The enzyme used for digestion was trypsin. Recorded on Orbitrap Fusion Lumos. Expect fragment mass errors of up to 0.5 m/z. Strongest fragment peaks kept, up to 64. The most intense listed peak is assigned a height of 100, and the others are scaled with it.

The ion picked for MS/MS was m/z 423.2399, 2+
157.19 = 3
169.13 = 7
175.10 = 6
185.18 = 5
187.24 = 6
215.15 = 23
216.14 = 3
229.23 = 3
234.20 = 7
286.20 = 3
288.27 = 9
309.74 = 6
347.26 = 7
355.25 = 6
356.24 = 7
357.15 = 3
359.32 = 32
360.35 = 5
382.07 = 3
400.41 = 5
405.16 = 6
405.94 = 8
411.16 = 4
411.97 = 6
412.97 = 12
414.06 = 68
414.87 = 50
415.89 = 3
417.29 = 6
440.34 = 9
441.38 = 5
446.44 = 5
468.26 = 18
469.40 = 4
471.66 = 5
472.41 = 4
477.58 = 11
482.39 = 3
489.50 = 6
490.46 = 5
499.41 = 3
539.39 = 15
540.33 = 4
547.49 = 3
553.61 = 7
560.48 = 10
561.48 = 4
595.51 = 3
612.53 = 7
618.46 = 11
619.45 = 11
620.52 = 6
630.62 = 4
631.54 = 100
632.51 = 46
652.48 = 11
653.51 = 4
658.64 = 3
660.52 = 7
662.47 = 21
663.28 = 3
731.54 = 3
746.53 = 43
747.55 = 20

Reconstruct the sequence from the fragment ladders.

With a charge of 2+, the precursor at m/z 423.2399 amounts to 844.465 Da as a neutral molecule.

y-ion series, C-terminus onward, starting at 19.018 (water plus a proton):
y2 234.20: +215.18 = possibly K/Q + S, or N + T
y3 347.26: +113.06 = L/I
y4 446.44: +99.18 = V
y5 560.48: +114.04 = N
y6 631.54: +71.06 = A
y7 746.53: +114.99 = D
What is left from the last y ion to MH+: 98.94 = V

b ladder, starting at 1.007 for a proton, read from the N-terminus:
b2 215.15: +214.14 = possibly D + V, or L/I + T
b3 286.20: +71.05 = A
b4 400.41: +114.21 = N
b5 499.41: +99.00 = V
b6 612.53: +113.12 = L/I
Beyond the last b ion, up to the whole peptide (MH+, less water): 214.93 = possibly K/Q + S, or N + T

Partial sequence: VDANVL<gap 215.18>. Read L as L or I.

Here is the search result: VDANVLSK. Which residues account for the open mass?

215.18: SK, 215.127 by calculation
Total: 844.465 Da calculated, 844.465 Da from the precursor.

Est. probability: 0.99
Assignments: a2+ = 187.24, b2+ = 215.15, y2+ = 234.20, b3+ = 286.20, y3+ = 347.26, b4+ = 400.41, parent-H2O++ = 414.06, y4+ = 446.44, b5-NH3+ = 482.39, b5+ = 499.41, y5+ = 560.48, y5+ M+1 = 561.48, b6-NH3+ = 595.51, b6+ = 612.53, y6+ = 631.54, y6+ M+1 = 632.51, y7+ = 746.53, y7+ M+1 = 747.55